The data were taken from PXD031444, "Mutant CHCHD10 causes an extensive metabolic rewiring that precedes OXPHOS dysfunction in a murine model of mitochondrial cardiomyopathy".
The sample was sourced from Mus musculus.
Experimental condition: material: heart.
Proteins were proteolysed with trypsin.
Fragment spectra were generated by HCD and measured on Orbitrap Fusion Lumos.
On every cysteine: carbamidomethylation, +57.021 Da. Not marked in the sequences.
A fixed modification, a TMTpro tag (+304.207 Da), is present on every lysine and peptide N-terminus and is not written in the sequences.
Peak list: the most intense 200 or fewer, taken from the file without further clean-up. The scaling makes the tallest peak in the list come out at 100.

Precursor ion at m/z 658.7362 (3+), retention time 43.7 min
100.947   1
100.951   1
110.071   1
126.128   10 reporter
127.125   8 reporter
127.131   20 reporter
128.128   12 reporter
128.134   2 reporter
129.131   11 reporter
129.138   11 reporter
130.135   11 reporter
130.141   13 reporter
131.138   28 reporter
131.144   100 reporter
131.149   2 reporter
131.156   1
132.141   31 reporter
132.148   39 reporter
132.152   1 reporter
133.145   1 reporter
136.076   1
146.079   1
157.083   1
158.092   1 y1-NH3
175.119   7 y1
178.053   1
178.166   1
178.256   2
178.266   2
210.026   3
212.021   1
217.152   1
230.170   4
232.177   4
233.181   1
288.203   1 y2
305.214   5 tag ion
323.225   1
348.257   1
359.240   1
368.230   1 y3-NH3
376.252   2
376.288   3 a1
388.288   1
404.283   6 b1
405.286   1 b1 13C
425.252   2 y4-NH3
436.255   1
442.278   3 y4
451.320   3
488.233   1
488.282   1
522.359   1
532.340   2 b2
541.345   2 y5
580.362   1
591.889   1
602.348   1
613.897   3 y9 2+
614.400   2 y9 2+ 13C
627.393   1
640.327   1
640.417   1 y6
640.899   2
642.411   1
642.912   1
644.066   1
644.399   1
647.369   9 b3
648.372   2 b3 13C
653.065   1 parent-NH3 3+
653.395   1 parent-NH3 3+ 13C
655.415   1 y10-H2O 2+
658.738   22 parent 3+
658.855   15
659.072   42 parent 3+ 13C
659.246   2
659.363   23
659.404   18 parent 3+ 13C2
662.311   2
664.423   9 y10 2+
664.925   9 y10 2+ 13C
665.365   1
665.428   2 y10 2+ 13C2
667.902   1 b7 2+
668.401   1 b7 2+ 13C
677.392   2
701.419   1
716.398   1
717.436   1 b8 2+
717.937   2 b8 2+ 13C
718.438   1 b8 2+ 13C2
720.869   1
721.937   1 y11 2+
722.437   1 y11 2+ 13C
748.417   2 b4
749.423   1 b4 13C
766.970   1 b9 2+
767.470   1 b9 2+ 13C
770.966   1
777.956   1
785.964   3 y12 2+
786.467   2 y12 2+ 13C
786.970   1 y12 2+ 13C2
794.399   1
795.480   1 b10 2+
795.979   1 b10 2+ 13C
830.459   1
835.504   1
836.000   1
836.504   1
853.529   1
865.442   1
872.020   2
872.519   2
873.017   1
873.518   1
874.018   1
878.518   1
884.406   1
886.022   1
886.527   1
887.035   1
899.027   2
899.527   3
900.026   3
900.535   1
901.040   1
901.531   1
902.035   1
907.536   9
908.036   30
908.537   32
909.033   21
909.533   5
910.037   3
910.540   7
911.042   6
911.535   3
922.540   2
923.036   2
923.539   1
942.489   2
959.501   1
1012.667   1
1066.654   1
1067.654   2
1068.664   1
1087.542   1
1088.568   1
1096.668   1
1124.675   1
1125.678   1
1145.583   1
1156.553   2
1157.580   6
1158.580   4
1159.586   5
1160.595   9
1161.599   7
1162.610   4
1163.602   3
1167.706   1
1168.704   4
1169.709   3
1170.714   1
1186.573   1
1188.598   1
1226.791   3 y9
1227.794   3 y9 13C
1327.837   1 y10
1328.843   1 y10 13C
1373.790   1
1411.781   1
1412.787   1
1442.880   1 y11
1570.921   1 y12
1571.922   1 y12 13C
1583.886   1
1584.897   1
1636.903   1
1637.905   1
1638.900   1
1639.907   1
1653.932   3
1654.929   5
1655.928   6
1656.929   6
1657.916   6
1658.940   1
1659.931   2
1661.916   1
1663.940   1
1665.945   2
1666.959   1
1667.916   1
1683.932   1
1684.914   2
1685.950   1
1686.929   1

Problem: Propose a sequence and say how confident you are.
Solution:
1. VQDTPGKVVGPIR: 99%

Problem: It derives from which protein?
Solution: Titin (Ttn, A2ASS6), residues 29837 to 29849.

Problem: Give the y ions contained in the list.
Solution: y1, y2, y4, y5, y6, y9, y10, y11 and y12.

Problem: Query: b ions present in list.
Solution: b1, b2, b3, b4, b7, b8, b9 and b10.

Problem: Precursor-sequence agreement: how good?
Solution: From the calculated m/z, 658.7379, an error of -2.6 ppm follows.